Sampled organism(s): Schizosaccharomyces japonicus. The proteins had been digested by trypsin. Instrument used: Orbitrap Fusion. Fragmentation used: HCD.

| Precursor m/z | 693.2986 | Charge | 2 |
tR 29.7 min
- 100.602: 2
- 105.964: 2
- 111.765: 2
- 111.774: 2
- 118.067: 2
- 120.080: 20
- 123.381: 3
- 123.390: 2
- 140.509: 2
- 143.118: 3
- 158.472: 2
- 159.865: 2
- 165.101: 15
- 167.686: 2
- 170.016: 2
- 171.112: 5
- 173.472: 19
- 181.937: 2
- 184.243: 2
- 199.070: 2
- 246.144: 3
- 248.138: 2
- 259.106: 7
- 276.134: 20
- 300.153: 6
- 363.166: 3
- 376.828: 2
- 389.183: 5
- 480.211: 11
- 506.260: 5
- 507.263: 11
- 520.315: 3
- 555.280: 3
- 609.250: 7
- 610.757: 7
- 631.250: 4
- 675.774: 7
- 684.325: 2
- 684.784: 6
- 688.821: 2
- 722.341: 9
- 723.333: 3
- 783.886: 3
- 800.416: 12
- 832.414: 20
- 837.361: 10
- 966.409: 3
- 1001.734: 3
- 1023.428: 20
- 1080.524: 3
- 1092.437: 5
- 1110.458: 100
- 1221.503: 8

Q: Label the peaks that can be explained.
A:
480.211: y4
609.250: y5 +E
722.341: y6 +L
837.361: y7 +D
966.409: y8 +E
1023.428: y9 +G
1110.458: y10 +S
276.134: b2 +FQ
363.166: b3 +S
610.757: y11-H2O^2+
259.106: b2-NH3
248.138: a2
684.784: prec-NH3^2+
120.080: F immonium

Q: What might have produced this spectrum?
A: FQSGEDLESMDK
Probability: 99%
Alternatives: nothing close

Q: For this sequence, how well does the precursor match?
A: Theoretical m/z 693.2981; mass error +0.7 ppm.

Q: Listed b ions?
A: b2 and b3.

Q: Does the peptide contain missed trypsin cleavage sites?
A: No.